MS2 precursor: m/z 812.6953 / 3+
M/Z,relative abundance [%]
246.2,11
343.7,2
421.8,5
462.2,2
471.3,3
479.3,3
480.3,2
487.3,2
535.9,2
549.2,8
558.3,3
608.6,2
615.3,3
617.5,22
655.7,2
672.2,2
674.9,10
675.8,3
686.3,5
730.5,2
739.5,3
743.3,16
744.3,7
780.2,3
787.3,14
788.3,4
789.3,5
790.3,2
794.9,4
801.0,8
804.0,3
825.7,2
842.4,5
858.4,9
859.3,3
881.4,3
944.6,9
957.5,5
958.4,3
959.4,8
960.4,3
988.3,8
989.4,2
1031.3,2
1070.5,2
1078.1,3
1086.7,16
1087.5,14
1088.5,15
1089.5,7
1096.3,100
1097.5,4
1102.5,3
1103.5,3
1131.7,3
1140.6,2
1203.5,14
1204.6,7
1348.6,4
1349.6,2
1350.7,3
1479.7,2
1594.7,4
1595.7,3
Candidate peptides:
1. (+229.16)-EQAGGDATEN(+0.98)FEDVGHSTDAR (firm)
Modified residues: a TMT 6/10/11-plex tag on the N-terminus and deamidation on N10
Monoisotopic mass: 2435.0676 Da
Matched intensity: 77%
Cleavages seen: 17 of 20
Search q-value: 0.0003
Observed mass: 2435.064 Da
Order taken from the database: E1-Q2, G5-D6, T18-D19
Fragment ions: b19^2 1096.3; y11^2 617.5; y7 743.3; b9 1088.5; b10 1203.5; b6 787.3; y2 246.2; y12^2 674.9; b16^2 944.6; b7 858.4; b17^2 988.3; b8 959.4; y5 549.2; b10 iso1 1204.6; y7 iso1 744.3; b9 iso1 1089.5; y9 957.5; y8 842.4; y6 686.3; y8^2 421.8; y12 1348.6; b13 1594.7; b6 iso1 788.3; b8 iso1 960.4; b7 iso1 859.3; y9 iso1 958.4; b4 615.3; y13^2 739.5; b3 558.3; b13 iso1 1595.7; b20^2 1131.7; y9^2 479.3; b11 1350.7; y12 iso1 1349.6; y4 462.2; b12 1479.7; b2 487.3

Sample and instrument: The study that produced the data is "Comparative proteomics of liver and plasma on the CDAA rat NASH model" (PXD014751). The origin of the sample is Rattus norvegicus. Sample details: strain: Han Wistar (RjHan:WI); time: 12 weeks on diet; diet: CDAA and CSAA animals mixed in one TMT plex. Digestion of the proteins employed trypsin. Acquired on Orbitrap Fusion Lumos with CID. Expect fragment mass errors of up to 0.5 m/z.